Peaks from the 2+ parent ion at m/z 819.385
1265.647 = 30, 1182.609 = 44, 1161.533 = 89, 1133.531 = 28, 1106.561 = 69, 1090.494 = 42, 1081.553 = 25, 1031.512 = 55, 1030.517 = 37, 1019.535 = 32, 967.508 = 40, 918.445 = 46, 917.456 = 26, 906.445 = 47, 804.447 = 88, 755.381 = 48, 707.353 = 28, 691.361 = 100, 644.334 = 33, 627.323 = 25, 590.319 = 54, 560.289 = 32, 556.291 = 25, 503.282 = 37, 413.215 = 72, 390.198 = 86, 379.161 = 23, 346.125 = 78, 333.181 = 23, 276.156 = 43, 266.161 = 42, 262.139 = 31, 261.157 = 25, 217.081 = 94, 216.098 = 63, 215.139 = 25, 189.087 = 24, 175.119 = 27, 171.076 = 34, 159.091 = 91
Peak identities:
* 159.091 = W immonium
* 189.087 = a2
* 217.081 = b2
* 276.156 = y2
* 346.125 = b3
* 413.215 = y3
* 560.289 = y4
* 707.353 = y5
* 906.445 = y7
* 1019.535 = y8
* 1106.561 = y9
Peptide: TDEWSLAQFFHKE (very strong, 99%)
Modified residues: none | Elemental formula: C76H104N18O23 | Calculated mass: 1636.7522 Da | Intensity explained: 33% | Bond coverage: 9 of 12 | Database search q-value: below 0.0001 | Source protein: Extracellular solute-binding, family 5 ABC-type transporter protein (Rmet_2496, Q1LKF3) | Protein's organism: Cupriavidus metallidurans | Neutral mass: 1636.755 Da | Order taken from the database: T1-D2, A7-Q8, K12-E13
Probably co-isolated: VFAHTAQYDGAITNYLTSLGADK [z=3] - y2 262.139, y4 390.198, y5 503.282, b5 556.291, y6 590.319, b6 627.323, y7 691.361, b7 755.381, y8 804.447, b8 918.445, y9 967.508, y10 1081.553, b10 1090.494, b11 1161.533, y11 1182.609

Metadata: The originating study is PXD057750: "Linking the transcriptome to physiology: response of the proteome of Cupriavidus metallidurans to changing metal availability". Biological source: Cupriavidus metallidurans CH34. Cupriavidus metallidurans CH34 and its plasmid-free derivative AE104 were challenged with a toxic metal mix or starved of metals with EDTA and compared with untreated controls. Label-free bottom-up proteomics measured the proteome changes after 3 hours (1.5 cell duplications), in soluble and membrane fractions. Experimental condition: medium: Tris-buffered mineral salt medium with sodium gluconate. Digestion of the proteins employed trypsin. Instrument: Orbitrap Exploris 480, HCD.